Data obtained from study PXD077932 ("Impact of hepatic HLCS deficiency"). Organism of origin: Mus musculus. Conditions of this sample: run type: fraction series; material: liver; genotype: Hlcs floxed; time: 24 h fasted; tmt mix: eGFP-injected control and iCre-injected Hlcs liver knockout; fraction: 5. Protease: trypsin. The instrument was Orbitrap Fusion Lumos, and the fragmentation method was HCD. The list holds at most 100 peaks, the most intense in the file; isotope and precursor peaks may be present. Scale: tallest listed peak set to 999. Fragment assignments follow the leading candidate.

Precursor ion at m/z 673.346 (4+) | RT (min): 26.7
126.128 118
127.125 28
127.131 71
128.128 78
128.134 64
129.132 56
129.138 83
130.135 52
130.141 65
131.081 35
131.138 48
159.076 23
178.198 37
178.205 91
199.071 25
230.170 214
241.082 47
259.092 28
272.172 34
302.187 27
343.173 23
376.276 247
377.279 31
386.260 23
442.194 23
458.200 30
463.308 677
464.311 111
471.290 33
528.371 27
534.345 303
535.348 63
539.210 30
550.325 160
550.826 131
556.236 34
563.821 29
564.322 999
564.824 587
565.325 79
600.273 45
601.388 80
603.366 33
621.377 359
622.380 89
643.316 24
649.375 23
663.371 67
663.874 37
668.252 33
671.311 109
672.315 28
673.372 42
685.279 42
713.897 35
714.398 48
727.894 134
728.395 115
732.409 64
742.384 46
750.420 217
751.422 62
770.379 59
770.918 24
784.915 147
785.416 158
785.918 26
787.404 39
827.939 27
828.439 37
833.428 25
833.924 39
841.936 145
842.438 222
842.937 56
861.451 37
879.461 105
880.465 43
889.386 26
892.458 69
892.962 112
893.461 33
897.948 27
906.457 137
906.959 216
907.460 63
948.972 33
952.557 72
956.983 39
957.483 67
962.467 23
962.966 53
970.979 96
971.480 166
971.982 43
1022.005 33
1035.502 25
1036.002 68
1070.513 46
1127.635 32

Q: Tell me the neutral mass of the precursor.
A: Applying (m/z − 1.00728) × 4 yields 2689.355 Da.

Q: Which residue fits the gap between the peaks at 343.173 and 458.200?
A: The peaks are 115.027 apart, matching aspartate (D) with residue mass 115.027.

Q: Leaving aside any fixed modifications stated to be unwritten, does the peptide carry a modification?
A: Yes, modified as follows: a TMT 6/10/11-plex tag on K9 and a TMT 6/10/11-plex tag on K21.

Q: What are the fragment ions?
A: 126.128 is tag reporter, 127.125 is tag reporter, 127.131 is tag reporter, 128.128 is tag reporter, 128.134 is tag reporter, 129.132 is tag reporter, 129.138 is tag reporter, 130.135 is tag reporter, 130.141 is tag reporter, 131.138 is tag reporter, 159.076 is a2, 230.170 is cleaved tag, 241.082 is int EE-H2O, 259.092 is int EE, 302.187 is y4-H2O²⁺, 343.173 is b3, 376.276 is y1, 377.279 is y1+i, 442.194 is int PTEN, 458.200 is b4, 463.308 is y2, 464.311 is y2+i, 528.371 is int AVK[TMT6plex], 534.345 is y3, 535.348 is y3+i, 556.236 is int PTENN, 564.322 is b9²⁺, 564.824 is b9²⁺+i, 565.325 is b9²⁺+2i, 600.273 is b6, 603.366 is y4-H2O, 621.377 is y4, 622.380 is y4+i, 643.316 is a7, 663.371 is b11²⁺, 663.874 is b11²⁺+i, 671.311 is b7, 672.315 is b7+i, 685.279 is int PTENNE, 727.894 is b12²⁺, 728.395 is b12²⁺+i, 732.409 is y5-H2O, 742.384 is a8, 750.420 is y5, 751.422 is y5+i, 770.379 is b8, 784.915 is b13²⁺, 785.416 is b13²⁺+i, 785.918 is b13²⁺+2i, 833.428 is b14-NH3²⁺, 833.924 is b14-NH3²⁺+i, 841.936 is b14²⁺, 842.438 is b14²⁺+i, 842.937 is b14²⁺+2i, 861.451 is y6-H2O, 879.461 is y6, 880.465 is y6+i, 897.948 is b15-NH3²⁺, 906.457 is b15²⁺, 906.959 is b15²⁺+i, 907.460 is b15²⁺+2i, 962.467 is b16-NH3²⁺, 962.966 is b16-NH3²⁺+i, 970.979 is b16²⁺, 971.480 is b16²⁺+i, 971.982 is b16²⁺+2i, 1035.502 is b17²⁺, 1070.513 is b18-NH3²⁺, 1127.635 is b9

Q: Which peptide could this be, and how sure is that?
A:
* ADRDAAAVK[TMT6plex]PTENNEEESASK[TMT6plex] | 0.99